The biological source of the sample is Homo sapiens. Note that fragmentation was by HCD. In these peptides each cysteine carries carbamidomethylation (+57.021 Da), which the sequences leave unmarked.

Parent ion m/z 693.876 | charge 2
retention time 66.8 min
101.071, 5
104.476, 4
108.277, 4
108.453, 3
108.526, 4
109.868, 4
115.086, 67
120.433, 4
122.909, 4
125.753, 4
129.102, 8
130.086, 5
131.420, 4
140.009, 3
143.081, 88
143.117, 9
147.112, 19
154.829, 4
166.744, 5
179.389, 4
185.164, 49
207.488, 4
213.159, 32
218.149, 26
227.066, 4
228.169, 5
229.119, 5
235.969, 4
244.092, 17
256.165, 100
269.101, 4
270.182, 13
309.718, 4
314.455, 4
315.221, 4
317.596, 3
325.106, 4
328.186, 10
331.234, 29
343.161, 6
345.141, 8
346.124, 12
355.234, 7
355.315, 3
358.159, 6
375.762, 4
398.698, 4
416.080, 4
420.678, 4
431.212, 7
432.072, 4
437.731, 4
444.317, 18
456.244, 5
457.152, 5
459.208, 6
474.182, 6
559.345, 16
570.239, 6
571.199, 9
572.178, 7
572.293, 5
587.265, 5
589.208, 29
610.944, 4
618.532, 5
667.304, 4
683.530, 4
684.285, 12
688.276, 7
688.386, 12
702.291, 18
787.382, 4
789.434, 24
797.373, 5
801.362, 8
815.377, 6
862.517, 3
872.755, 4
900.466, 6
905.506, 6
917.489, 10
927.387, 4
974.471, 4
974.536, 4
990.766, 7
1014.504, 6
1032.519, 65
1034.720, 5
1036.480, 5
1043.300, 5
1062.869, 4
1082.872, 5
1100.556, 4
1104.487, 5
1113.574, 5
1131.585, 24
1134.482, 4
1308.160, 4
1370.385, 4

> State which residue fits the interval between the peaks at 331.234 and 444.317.
The spacing of 113.083 matches leucine or isoleucine (L/I), whose residue mass is 113.084.

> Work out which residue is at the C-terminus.
It is lysine (K).

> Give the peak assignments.
256.165 [b2]; 143.081 [b1]; 115.086 [a1]; 1032.519 [y9]; 185.164 [int(LV-CO)]; 213.159 [int(LV)]; 331.234 [y3]; 218.149 [y2]; 789.434 [y7]; 1131.585 [y10]; 147.112 [y1]; 444.317 [y4]; 244.092 [int(DQ)]; 559.345 [y5]; 688.386 [y6]; 346.124 [int(TED)]; 328.186 [int(LVD)]; 917.489 [y8]; 345.141 [int(DQT)]; 129.102 [y1-H2O]; 355.234 [b3]; 358.159 [int(EDI)]; 343.161 [int(VDQ)]; 459.208 [int(TEDI)]; 900.466 [y8-NH3]; 1014.504 [y9-H2O]; 474.182 [int(DQTE)]; 228.169 [a2]; 130.086 [y1-NH3]; 1113.574 [y10-H2O]; 456.244 [int(LVDQ)]; 101.071 [imm Q]; 229.119 [int(DI)]

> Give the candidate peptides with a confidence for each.
(carb)-VLVDQTEDILAK
Est. probability: 0.99

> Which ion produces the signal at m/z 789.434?
At m/z 789.434 the ion is y7, which denotes the last 7 residues (TEDILAK), charge 1+.

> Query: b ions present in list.
b1, b2 and b3.